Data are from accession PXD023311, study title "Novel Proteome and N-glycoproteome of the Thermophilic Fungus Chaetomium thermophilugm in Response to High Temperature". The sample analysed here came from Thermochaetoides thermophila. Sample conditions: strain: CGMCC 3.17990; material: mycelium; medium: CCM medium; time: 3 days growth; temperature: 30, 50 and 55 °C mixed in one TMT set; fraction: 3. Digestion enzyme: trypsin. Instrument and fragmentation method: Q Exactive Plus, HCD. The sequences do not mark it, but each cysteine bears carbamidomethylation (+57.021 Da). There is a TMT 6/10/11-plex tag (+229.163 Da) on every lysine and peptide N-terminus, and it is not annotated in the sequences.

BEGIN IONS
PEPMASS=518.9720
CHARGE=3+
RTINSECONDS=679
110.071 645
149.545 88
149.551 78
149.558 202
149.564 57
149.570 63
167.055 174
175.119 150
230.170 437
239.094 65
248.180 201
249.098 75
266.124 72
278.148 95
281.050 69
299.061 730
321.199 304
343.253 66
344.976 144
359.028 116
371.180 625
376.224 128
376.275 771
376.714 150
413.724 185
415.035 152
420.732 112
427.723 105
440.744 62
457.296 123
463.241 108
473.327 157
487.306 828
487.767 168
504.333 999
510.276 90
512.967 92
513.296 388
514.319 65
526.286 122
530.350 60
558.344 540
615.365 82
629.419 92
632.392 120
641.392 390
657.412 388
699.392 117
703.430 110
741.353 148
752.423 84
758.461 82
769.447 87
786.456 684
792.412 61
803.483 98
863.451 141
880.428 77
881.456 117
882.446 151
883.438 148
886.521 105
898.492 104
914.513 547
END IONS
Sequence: LNTVEQHQK, 99%
Chemical formula: C62[13C]8H117N17[15N]2O20
Mass error: +0.7 ppm
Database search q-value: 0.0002
Species: Chaetomium thermophilum
Explained peaks: 376.275: y1 +K, 504.333: y2 +Q, 641.392: y3 +H, 321.199: y3++, 769.447: y4 +Q, 898.492: y5 +E, 343.253: b1 +L, 457.296: b2 +N, 558.344: b3 +T, 657.412: b4 +V, 786.456: b5 +E, 914.513: b6 +Q, 526.286: b7++ +H, 487.306: y2-NH3, 752.423: y4-NH3, 376.714: y4-NH3++, 440.744: y5-H2O++, 530.350: a3, 629.419: a4, 758.461: a5, 886.521: a6, 512.967: precursor-H2O+++, 513.296: precursor-NH3+++, 266.124: internal QH, 110.071: imm. H, 230.170: tag ion